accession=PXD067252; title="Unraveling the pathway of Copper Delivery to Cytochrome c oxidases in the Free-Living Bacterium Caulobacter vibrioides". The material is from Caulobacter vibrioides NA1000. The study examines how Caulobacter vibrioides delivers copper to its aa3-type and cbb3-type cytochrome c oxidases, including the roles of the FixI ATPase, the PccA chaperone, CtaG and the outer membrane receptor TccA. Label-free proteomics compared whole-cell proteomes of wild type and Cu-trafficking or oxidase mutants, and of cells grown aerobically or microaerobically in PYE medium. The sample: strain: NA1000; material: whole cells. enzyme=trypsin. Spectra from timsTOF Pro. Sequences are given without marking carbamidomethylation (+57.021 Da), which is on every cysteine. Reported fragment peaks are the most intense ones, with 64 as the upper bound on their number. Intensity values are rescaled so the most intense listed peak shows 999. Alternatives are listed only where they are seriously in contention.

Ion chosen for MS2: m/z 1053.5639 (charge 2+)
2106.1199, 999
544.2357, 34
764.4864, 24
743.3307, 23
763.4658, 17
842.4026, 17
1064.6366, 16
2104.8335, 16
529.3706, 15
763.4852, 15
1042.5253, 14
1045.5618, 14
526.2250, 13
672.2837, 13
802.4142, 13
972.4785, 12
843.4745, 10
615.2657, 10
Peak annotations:
| m/z | ion |
|---|---|
| 526.2250 | b6-H2O |
| 529.3706 | y5 |
| 544.2357 | b6 |
| 615.2657 | b7 |
| 672.2837 | b8 |
| 743.3307 | b9 |
| 763.4852 | y7 |
| 842.4026 | b10 |
| 1042.5253 | b12 |
| 2106.1199 | precursor |
Best match: AGDGKDAGAVTVTEAPHGVLLK
Confidence in the match: 90%
Modifications: none
Share of listed intensity explained: 90%
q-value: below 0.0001
Protein match: Superoxide dismutase [Cu-Zn] (sodC, P20379)